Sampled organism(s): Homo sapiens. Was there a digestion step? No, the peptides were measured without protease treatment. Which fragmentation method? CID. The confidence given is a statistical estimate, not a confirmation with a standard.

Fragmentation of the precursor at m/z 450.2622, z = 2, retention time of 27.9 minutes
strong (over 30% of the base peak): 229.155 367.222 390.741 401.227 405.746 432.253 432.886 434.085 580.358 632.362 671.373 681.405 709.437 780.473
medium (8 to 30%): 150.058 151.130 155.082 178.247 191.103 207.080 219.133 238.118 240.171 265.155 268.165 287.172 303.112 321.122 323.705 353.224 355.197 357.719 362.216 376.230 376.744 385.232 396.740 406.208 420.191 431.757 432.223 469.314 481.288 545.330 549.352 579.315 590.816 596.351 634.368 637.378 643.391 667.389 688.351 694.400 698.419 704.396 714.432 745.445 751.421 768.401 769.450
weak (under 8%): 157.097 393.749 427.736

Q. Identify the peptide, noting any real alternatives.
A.
* GPISTSKPL (confidence 0.90)

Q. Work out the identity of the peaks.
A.
m/z 632.362: y(6)+
m/z 671.373: b(7)+
m/z 229.155: y(2)+
m/z 268.165: b(3)+
m/z 545.330: y(5)+
m/z 240.171: a(3)+
m/z 745.445: y(7)+
m/z 155.082: b(2)+
m/z 355.197: b(4)+

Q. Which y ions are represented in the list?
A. y2, y5, y6 and y7.

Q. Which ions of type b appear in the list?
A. b2, b3, b4 and b7.

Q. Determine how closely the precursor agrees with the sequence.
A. The m/z should be 450.2635 in theory, so the error is -2.8 ppm.